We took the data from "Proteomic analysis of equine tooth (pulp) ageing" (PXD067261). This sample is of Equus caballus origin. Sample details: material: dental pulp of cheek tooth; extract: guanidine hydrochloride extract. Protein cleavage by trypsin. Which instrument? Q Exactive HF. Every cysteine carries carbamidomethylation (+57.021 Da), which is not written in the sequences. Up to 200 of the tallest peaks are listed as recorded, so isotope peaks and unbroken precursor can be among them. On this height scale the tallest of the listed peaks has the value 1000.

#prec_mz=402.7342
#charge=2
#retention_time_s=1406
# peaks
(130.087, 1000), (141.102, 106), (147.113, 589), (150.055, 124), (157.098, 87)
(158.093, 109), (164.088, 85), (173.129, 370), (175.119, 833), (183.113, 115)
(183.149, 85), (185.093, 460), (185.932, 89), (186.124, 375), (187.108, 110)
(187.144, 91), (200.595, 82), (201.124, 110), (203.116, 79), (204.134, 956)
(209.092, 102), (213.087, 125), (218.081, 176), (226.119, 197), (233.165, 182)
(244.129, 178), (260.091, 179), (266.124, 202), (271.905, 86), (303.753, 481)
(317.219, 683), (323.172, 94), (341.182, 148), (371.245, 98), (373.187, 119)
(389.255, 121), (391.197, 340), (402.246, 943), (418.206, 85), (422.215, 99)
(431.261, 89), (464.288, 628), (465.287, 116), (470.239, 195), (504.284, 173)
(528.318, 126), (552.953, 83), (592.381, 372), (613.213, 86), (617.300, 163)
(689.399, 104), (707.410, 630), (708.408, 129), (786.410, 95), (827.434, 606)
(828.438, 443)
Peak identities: y1-NH3 = 130.087, y2 = 204.134, y3 = 317.219, y6 = 707.410, y4 = 464.288, y1 = 147.113, a2 = 185.093, y2-H2O = 186.124, y5 = 592.381, int DKF = 391.197, b4-H2O = 470.239, int DK = 244.129, int DKFL = 504.284, b3 = 341.182, y6 isotope = 708.408, b2 = 213.087, int KFL = 389.255, y4 isotope = 465.287, y2-NH3 = 187.108, y6-H2O = 689.399, b3-H2O = 323.172
Top hit: PDKFLGK (confident)
Mods: none; Theoretical neutral mass: 803.4541 Da; Intensity explained: 52%; Specificity: one end was not made by the enzyme; Stretches of unproven order: none